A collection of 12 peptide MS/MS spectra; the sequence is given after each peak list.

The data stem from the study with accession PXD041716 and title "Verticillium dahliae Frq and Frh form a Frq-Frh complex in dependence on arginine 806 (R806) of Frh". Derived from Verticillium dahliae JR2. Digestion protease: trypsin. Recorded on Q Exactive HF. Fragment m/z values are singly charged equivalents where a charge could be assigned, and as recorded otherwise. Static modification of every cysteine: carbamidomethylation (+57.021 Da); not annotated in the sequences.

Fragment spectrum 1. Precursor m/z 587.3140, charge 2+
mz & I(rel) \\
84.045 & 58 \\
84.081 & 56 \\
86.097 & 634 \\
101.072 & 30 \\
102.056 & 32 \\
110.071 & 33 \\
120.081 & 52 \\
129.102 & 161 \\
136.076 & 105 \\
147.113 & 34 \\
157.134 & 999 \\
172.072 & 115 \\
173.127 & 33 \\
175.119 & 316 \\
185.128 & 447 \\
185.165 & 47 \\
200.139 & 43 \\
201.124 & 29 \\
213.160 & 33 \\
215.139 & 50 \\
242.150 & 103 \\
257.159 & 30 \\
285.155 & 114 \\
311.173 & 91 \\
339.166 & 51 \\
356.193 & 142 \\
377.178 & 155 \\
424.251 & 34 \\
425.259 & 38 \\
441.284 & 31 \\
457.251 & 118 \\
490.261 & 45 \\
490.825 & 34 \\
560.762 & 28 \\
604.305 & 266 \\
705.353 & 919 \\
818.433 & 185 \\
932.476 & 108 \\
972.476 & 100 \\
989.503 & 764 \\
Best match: ALGNITNLSDR (confidence 99%)
Elemental formula: C48H84N16O18; Precursor error: -1.3 ppm
Ion assignments: a2 = 157.134, y6 = 705.353, y9 = 989.503, immonium L/I = 86.097, b2 = 185.128, y1 = 175.119, y5 = 604.305, y7 = 818.433, y3 = 377.178, b4 = 356.193, GN internal = 172.072, LGN internal = 285.155, y8 = 932.476, b3 = 242.150, y9-NH3 = 972.476, b4-NH3 = 339.166, IT internal = 215.139, y4 = 490.261, LS-CO internal = 173.127, LS internal = 201.124

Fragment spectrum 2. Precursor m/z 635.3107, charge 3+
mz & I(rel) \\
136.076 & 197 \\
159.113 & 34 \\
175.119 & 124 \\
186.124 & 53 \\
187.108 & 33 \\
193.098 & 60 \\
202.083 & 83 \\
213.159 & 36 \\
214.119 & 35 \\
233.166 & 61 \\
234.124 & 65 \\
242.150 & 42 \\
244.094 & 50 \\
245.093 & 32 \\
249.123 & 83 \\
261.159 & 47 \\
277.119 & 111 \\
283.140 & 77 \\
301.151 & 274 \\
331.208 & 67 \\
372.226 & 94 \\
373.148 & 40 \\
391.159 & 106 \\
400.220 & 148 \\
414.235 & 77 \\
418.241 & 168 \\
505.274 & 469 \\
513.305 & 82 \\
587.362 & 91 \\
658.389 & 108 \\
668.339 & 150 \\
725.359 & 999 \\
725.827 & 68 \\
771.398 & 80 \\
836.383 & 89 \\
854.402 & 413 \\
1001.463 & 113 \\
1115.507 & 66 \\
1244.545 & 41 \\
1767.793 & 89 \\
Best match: VSNVLFENFEGYSSGVR (confidence 99%)
Elemental formula: C85H126N22O28; Precursor error: -0.5 ppm
Ion assignments: y7 = 725.359, y5 = 505.274, y8 = 854.402, b3 = 301.151, immonium Y = 136.076, y4 = 418.241, y6 = 668.339, b4 = 400.220, y1 = 175.119, y9 = 1001.463, FE internal = 277.119, FEN internal = 391.159, a4 = 372.226, y8-H2O = 836.383, SN internal = 202.083, FE-CO internal = 249.123, b5 = 513.305, b7-H2O = 771.398, SNVL internal = 414.235, b3-H2O = 283.140, y3 = 331.208, y10 = 1115.507, LF-CO internal = 233.166, NV-CO internal = 186.124, EN internal = 244.094, LF internal = 261.159, y11 = 1244.545, FEN-H2O internal = 373.148, VL internal = 213.159, NV internal = 214.119, a2 = 159.113, b2 = 187.108

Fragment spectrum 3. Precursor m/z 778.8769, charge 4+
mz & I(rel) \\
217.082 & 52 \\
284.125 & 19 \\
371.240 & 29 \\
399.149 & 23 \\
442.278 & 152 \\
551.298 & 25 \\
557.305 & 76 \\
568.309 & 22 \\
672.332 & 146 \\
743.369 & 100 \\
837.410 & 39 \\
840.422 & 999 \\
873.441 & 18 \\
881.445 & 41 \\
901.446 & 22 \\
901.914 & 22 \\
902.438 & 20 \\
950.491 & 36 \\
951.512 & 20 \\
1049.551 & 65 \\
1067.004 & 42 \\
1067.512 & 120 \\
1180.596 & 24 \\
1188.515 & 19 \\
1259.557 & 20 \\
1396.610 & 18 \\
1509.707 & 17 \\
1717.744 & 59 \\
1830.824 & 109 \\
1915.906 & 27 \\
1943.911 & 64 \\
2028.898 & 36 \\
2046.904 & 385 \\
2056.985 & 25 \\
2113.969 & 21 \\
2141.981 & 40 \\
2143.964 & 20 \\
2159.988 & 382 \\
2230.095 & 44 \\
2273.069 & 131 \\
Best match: SELGYTLHGDDKVHSYEDIIPADDAPVR (confidence 90%)
Elemental formula: C136H206N36O48; Precursor error: -0.0 ppm
Ion assignments: y8 = 840.422, b18 = 2046.904, b19 = 2159.988, y4 = 442.278, y6 = 672.332, b20 = 2273.069, y7 = 743.369, y5 = 557.305, b2 = 217.082, b19-H2O = 2141.981, b18-H2O = 2028.898, y3 = 371.240, PADD internal = 399.149, b8 = 901.446, b16++ = 901.914, PAD internal = 284.125, b11 = 1188.515

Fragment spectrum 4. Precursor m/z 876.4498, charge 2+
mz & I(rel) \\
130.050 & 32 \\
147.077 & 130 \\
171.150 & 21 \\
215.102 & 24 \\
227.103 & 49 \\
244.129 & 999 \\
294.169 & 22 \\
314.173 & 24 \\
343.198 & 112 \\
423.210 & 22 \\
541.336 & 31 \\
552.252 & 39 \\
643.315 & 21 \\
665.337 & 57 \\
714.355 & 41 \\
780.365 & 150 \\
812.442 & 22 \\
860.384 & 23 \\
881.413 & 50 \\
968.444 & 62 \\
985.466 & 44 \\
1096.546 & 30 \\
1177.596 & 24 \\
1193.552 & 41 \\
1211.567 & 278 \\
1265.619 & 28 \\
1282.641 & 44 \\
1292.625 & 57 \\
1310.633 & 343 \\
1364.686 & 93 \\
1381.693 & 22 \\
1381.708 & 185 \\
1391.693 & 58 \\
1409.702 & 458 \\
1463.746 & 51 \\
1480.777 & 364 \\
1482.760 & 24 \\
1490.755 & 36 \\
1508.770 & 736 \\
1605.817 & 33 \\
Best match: RHEELDTSKDVVVPQ (confidence 99%)
Elemental formula: C74H122N22O27; Precursor error: +0.0 ppm
Ion assignments: y2 = 244.129, b13 = 1508.770, b12 = 1409.702, a13 = 1480.777, b11 = 1310.633, b10 = 1211.567, a12 = 1381.708, b6 = 780.365, y1 = 147.077, y3 = 343.198, b8 = 968.444, b12-H2O = 1391.693, b5 = 665.337, b11-H2O = 1292.625, b7 = 881.413, y2-NH3 = 227.103, a11 = 1282.641, b10-H2O = 1193.552, b4 = 552.252, b13-H2O = 1490.755, b14 = 1605.817, y1-NH3 = 130.050, y5 = 541.336, b9 = 1096.546, DV internal = 215.102, DVV internal = 314.173, b3 = 423.210, b2 = 294.169

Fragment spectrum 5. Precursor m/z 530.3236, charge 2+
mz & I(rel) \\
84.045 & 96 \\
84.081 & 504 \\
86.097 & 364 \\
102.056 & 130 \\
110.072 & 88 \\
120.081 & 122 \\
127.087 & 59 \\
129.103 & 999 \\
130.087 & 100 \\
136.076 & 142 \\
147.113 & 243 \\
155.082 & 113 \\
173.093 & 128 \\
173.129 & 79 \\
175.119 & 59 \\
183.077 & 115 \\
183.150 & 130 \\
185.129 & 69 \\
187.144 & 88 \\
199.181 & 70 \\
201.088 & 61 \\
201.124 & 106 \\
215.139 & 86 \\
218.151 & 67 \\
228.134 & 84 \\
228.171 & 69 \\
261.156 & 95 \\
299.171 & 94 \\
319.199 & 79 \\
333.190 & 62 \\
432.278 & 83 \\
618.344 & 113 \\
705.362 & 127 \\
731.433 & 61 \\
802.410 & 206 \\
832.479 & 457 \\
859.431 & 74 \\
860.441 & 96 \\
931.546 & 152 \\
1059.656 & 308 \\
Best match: KVTLADLTAK (confidence 99%)
Elemental formula: C47H86N12O15; Precursor error: -0.9 ppm
Ion assignments: y1-H2O = 129.103, immonium K-NH3 = 84.081, y8 = 832.479, immonium L/I = 86.097, y1 = 147.113, y9 = 931.546, y6 = 618.344, y2-NH3 = 201.124, y1-NH3 = 130.087, y4 = 432.278, y3 = 319.199, b2 = 228.171, y2 = 218.151, y7 = 731.433

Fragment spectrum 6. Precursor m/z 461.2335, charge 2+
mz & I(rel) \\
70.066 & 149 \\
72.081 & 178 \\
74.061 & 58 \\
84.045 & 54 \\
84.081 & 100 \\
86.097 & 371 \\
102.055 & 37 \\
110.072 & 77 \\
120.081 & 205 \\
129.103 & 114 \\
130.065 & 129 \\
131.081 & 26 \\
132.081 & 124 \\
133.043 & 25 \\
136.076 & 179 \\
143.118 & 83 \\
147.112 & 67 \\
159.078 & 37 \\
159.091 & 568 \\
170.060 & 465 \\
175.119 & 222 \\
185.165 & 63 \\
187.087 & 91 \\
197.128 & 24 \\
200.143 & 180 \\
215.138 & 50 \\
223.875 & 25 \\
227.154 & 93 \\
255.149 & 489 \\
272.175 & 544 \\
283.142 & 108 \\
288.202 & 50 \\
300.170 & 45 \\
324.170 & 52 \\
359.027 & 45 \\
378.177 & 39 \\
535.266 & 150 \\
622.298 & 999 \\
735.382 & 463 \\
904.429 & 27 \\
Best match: WLSSCLR (confidence 99%)
Elemental formula: C40H64N12O11S; Precursor error: -1.5 ppm
Ion assignments: y5 = 622.298, immonium W = 159.091, a2 = 272.175, y6 = 735.382, immonium L/I = 86.097, y1 = 175.119, y4 = 535.266, y2 = 288.202, b2 = 300.170, immonium C(cam) = 133.043

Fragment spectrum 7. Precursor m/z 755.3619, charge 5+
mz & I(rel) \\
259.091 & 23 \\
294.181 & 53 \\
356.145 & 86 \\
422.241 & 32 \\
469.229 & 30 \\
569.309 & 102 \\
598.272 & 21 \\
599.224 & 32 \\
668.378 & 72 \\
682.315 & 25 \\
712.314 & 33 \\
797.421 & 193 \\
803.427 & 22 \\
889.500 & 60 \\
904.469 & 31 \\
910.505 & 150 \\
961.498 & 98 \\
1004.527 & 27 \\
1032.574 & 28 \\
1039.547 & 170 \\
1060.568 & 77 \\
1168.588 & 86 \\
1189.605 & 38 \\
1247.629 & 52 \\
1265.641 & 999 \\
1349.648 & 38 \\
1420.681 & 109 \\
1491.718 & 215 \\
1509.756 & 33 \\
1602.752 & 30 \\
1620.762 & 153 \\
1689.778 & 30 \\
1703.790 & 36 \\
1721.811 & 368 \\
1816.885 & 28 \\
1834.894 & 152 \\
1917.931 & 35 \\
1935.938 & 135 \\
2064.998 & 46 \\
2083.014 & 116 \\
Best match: LGLDKEFTGVEEADGEFTLTEAAETDDGERRPFK (confidence 90%)
Elemental formula: C163H250N42O61; Precursor error: -0.5 ppm
Ion assignments: y15 = 1721.811, y13 = 1491.718, y14 = 1620.762, y16 = 1834.894, y17 = 1935.938, y18 = 2083.014, y12 = 1420.681, b9 = 961.498, b10 = 1060.568, y7 = 889.500, y2 = 294.181, y18-H2O = 2064.998, b11 = 1189.605, y11 = 1349.648, y15-H2O = 1703.790, y17-H2O = 1917.931, b8 = 904.469, y14-H2O = 1602.752, y16-H2O = 1816.885, a10 = 1032.574, y8 = 1004.527, EE internal = 259.091, b7 = 803.427

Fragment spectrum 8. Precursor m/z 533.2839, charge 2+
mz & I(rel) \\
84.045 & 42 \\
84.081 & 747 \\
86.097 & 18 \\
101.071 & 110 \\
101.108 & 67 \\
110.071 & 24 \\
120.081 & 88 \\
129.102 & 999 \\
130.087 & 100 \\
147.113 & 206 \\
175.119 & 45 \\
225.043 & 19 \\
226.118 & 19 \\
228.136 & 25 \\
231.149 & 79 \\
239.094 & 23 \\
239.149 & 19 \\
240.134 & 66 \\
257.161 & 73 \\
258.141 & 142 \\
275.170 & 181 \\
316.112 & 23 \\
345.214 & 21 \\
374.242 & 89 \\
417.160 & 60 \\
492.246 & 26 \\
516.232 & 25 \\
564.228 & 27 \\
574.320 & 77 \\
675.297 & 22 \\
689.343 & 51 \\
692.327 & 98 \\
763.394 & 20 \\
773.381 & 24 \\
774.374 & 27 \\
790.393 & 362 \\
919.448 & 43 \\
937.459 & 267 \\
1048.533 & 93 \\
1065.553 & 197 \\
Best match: KFTDAEVQK (confidence 99%)
Elemental formula: C47H76N12O16; Precursor error: +2.8 ppm
Ion assignments: y1-H2O = 129.102, immonium K-NH3 = 84.081, y7 = 790.393, y8 = 937.459, y1 = 147.113, prec = 1065.553, y2 = 275.170, y2-NH3 = 258.141, immonium Q = 101.071, y1-NH3 = 130.087, b6 = 692.327, y3 = 374.242, immonium F = 120.081, y5 = 574.320, y2-H2O = 257.161, a1 = 101.108, TDAE internal = 417.160, y6 = 689.343, b8 = 919.448, immonium E-H2O = 84.045, b7-NH3 = 774.374, b4 = 492.246, VQ internal = 228.136, b7-H2O = 773.381, DAE internal = 316.112, b6-NH3 = 675.297

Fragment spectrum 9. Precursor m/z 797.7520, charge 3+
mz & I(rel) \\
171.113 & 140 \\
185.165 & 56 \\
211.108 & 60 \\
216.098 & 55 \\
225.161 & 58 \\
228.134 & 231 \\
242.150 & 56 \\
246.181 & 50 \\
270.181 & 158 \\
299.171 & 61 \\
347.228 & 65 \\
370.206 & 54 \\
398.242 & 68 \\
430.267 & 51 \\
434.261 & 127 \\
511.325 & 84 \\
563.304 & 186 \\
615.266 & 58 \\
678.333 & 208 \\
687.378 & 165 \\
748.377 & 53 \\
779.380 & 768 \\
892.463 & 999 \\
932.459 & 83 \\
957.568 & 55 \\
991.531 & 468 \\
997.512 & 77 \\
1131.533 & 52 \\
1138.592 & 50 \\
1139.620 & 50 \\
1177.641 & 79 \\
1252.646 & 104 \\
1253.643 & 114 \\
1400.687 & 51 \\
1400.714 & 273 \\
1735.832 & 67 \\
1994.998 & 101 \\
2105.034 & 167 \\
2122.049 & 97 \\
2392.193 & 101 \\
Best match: GLVQLQQEKDNFVITDESTVK (confidence 99%)
Elemental formula: C104H171N27O37; Precursor error: +0.5 ppm
Ion assignments: y8 = 892.463, y7 = 779.380, y9 = 991.531, b12 = 1400.714, VQ internal = 228.134, y6 = 678.333, y5 = 563.304, y18-NH3 = 2105.034, b3 = 270.181, b2 = 171.113, y4 = 434.261, b11 = 1253.643, y11 = 1252.646, y18 = 2122.049, b5 = 511.325, y16-NH3++ = 932.459, y17++ = 997.512, b4 = 398.242, y15-NH3 = 1735.832, y3 = 347.228, QL internal = 242.150, QLQ internal = 370.206, y13++ = 748.377, b10 = 1139.620, y2 = 246.181, y10 = 1138.592

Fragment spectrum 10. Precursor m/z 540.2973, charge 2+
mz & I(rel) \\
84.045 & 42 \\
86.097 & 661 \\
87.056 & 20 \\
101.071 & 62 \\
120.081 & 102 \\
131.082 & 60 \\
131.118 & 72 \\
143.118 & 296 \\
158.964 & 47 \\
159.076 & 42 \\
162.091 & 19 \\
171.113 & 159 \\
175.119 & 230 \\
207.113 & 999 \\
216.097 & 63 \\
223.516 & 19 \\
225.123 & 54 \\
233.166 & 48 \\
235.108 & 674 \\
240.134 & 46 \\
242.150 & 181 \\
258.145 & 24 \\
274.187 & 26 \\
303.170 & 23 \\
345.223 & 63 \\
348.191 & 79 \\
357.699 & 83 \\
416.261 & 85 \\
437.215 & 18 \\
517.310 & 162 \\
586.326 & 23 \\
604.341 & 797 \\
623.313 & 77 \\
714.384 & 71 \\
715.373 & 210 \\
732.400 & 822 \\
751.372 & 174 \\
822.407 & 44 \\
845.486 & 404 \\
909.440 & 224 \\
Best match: SFIQSTAAVR (confidence 99%)
Elemental formula: C47H78N14O15; Precursor error: +2.7 ppm
Ion assignments: a2 = 207.113, y7 = 732.400, y6 = 604.341, b2 = 235.108, immonium L/I = 86.097, y8 = 845.486, AV-CO internal = 143.118, y1 = 175.119, y7-NH3 = 715.373, IQ internal = 242.150, y5 = 517.310, AV internal = 171.113, immonium F = 120.081, y4 = 416.261, y7-H2O++ = 357.699, b3 = 348.191, y7-H2O = 714.384, y3 = 345.223, QS internal = 216.097, immonium Q = 101.071, immonium Q-NH3 = 84.045, y2 = 274.187, y6-H2O = 586.326

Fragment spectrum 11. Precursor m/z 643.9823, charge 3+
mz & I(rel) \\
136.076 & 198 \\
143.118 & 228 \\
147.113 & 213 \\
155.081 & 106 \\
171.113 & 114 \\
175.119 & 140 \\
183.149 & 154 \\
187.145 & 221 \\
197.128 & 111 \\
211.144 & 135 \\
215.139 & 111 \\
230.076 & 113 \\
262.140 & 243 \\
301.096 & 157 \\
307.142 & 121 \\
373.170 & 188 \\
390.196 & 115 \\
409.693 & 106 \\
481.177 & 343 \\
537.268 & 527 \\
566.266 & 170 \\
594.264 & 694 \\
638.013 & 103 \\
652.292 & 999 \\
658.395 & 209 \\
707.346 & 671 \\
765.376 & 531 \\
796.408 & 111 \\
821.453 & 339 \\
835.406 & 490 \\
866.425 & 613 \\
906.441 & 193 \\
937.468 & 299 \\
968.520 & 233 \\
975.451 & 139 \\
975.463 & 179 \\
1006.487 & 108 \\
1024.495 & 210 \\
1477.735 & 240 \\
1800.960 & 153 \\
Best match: NDNHIIQASATIDFQDK (confidence 99%)
Elemental formula: C82H128N24O30; Precursor error: +1.2 ppm
Ion assignments: y5 = 652.292, b5 = 594.264, b6 = 707.346, y7 = 866.425, y6 = 765.376, y4 = 537.268, b7 = 835.406, b4 = 481.177, y8 = 937.468, y2 = 262.140, TI-CO internal = 187.145, y1 = 147.113, y9 = 1024.495, b8 = 906.441, y3-NH3 = 373.170, b9-H2O = 975.463, a5 = 566.266, y3 = 390.196, b2 = 230.076, TI internal = 215.139, TI-H2O internal = 197.128, y9-H2O = 1006.487, b7-NH3++ = 409.693

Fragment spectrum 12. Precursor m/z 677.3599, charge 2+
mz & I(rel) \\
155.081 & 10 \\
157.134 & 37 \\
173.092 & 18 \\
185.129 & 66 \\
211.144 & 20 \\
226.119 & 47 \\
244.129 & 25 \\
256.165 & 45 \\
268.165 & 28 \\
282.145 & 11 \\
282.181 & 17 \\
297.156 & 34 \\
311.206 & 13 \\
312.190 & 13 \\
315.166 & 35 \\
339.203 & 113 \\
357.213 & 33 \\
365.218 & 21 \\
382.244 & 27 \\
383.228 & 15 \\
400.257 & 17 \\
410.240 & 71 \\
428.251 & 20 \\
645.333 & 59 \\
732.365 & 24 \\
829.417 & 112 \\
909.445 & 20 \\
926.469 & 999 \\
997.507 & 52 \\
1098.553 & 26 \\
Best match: ALATAPPSPSAASGR (confidence 99%)
Elemental formula: C57H96N18O20; Precursor error: +0.3 ppm
Ion assignments: y10 = 926.469, b4-H2O = 339.203, y9 = 829.417, b5-H2O = 410.240, b2 = 185.129, y7 = 645.333, y11 = 997.507, ATA-H2O internal = 226.119, b3 = 256.165, a2 = 157.134, b4 = 357.213, y12 = 1098.553, ATA internal = 244.129, y8 = 732.365, b5 = 428.251, y10-NH3 = 909.445, AT internal = 173.092, a5 = 400.257, PPS internal = 282.145, AT-H2O internal = 155.081